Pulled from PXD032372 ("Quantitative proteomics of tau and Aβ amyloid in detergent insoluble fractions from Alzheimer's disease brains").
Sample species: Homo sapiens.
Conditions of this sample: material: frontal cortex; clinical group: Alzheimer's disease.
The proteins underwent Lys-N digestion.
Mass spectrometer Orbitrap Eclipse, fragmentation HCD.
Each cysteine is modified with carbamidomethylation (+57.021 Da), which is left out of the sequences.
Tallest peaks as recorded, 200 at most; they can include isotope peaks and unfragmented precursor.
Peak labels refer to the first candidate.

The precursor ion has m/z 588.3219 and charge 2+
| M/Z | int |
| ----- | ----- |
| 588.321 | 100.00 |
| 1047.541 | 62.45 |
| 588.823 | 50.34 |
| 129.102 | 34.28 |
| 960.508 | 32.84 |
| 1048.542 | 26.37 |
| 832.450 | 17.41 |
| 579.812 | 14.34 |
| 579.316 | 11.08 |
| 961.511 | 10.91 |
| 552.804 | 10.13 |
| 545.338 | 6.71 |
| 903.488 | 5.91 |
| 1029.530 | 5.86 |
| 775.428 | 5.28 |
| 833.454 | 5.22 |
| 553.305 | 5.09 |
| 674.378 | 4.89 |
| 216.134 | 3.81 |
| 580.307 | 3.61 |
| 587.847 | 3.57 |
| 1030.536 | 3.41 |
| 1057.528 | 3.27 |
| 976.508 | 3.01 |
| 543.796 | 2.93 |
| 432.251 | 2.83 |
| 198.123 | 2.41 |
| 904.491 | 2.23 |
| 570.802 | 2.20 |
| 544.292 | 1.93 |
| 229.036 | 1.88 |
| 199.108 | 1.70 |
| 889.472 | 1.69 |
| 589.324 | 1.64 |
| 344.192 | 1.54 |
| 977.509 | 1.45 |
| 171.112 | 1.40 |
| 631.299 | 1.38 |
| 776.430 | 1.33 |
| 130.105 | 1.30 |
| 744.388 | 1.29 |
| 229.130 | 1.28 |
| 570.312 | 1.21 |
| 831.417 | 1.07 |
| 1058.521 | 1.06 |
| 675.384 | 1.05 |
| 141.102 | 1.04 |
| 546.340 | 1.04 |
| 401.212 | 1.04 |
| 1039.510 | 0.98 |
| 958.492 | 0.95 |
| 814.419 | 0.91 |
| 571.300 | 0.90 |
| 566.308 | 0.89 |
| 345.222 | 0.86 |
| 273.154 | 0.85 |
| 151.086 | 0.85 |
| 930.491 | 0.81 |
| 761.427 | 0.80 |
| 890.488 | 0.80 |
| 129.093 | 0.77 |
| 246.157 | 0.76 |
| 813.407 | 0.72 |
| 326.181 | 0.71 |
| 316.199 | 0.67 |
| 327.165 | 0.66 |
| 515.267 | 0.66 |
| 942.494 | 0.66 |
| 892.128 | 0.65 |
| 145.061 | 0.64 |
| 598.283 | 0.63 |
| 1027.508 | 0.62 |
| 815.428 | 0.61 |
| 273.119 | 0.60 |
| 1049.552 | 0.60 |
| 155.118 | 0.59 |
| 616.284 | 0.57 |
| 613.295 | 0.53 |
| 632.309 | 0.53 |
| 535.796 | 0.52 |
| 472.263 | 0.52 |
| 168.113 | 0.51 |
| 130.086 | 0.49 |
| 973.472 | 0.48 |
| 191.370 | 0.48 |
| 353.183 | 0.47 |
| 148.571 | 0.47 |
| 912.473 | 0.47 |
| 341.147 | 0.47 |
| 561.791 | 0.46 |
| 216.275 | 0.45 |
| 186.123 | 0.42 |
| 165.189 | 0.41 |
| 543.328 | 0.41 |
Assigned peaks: 588.321 p++, 1047.541 y_11, 588.823 p++ M+1, 960.508 y_10, 1048.542 y_11 M+1, 832.450 y_8, 579.812 p-NH3++, 579.316 p-H2O++, 961.511 y_10 M+1, 545.338 y_5, 903.488 y_9, 1029.530 y_11-H2O, 775.428 y_7, 833.454 y_8 M+1, 674.378 y_6, 216.134 b_2, 1030.536 y_11-H2O M+1, 543.796 b_11++, 432.251 y_4, 198.123 b_2-H2O, 904.491 y_9 M+1, 199.108 b_2-NH3, 589.324 p++ M+2, 344.192 b_4, 631.299 b_7, 776.430 y_7 M+1, 744.388 b_8, 229.130 y_2-NH3, 831.417 b_9, 675.384 y_6 M+1, 546.340 y_5 M+1, 401.212 b_5, 345.222 y_3, 273.154 b_3, 930.491 b_10, 246.157 y_2, 813.407 b_9-H2O, 326.181 b_4-H2O, 316.199 a_4, 327.165 b_4-NH3, 515.267 y_11-H2O++, 942.494 y_10-H2O, 145.061 internal-SG, 273.119 internal-SGAG, 1049.552 y_11 M+2, 613.295 b_7-H2O, 912.473 b_10-H2O
Candidate: KSGAGTELSVRA (confident, 99%)
Mods: none
Chemical formula: C48H86N16O18
Precursor error: -1.1 ppm
Bond coverage: 11 of 11
Observed mass: 1174.629 Da
Stretches of unproven order: none